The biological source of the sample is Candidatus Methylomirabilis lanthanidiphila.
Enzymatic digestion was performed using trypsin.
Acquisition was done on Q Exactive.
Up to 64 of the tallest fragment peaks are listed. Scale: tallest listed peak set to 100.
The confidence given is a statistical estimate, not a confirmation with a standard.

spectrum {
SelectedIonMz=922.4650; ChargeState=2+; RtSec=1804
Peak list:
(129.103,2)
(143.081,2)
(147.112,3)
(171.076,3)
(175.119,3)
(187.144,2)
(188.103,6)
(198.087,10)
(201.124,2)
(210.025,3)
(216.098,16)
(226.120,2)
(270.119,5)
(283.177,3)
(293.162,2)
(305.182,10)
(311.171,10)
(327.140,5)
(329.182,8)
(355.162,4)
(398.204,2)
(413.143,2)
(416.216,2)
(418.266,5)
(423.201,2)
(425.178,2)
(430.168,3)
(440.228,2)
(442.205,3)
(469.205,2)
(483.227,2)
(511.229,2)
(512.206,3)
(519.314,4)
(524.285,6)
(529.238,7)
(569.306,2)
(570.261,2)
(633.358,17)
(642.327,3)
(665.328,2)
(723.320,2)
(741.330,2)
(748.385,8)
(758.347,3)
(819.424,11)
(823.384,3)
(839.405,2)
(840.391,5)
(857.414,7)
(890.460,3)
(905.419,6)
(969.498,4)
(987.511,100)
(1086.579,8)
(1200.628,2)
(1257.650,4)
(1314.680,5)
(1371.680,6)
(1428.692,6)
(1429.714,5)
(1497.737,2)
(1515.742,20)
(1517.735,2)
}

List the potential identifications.
1. NTLSGGGGNVPAADNTLGTK [0.99]

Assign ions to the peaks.
129.103: y1-H2O | 143.081: AA internal | 147.112: y1 | 188.103: a2 | 198.087: b2-H2O | 201.124: LS internal | 216.098: b2 | 305.182: y3 | 311.171: b3-H2O | 329.182: b3 | 355.162: PAAD internal | 398.204: b4-H2O | 416.216: b4 | 418.266: y4 | 469.205: PAADN internal | 519.314: y5 | 633.358: y6 | 748.385: y7 | 758.347: b9 | 819.424: y8 | 839.405: b10-H2O | 840.391: b10-NH3 | 857.414: b10 | 890.460: y9 | 969.498: y10-H2O | 987.511: y10 | 1086.579: y11 | 1200.628: y12 | 1257.650: y13 | 1314.680: y14 | 1371.680: y15 | 1497.737: y17-H2O | 1515.742: y17

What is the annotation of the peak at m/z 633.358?
m/z: 633.358 | Ion: y6 | Description: the last 6 residues (NTLGTK), charge 1+

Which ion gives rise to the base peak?
The peak at m/z 987.511 comes from y10, that is, the last 10 residues (PAADNTLGTK), charge 1+.